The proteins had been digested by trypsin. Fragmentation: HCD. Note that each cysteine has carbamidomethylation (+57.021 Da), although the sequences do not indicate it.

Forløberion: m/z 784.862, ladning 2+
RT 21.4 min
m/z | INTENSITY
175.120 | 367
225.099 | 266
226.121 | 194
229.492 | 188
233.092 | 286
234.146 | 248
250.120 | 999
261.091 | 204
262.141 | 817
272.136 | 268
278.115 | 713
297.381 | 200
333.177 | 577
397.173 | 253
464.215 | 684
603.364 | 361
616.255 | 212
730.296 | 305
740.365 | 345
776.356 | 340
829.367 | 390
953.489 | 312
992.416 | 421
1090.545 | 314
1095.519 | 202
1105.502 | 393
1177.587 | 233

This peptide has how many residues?
Peptide length = 13 residues.

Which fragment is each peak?
| m/z | ion |
|---|---|
| 225.099 | int(SH) |
| 250.120 | a2 |
| 261.091 | b2-NH3 |
| 262.141 | y2 |
| 278.115 | b2 |
| 333.177 | y3 |
| 464.215 | y4 |
| 616.255 | b5 |
| 730.296 | b6 |
| 740.365 | y6 |
| 776.356 | prec-NH3(2+) |
| 829.367 | b7 |
| 953.489 | y8 |
| 992.416 | b8 |
| 1090.545 | y9 |
| 1105.502 | b9 |
| 1177.587 | y10 |

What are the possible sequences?
NYNSHNVYIMADK
Chance of being right: 99%
Other candidates: none in contention

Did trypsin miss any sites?
Count: 0.

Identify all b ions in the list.
b2, b5, b6, b7, b8 and b9.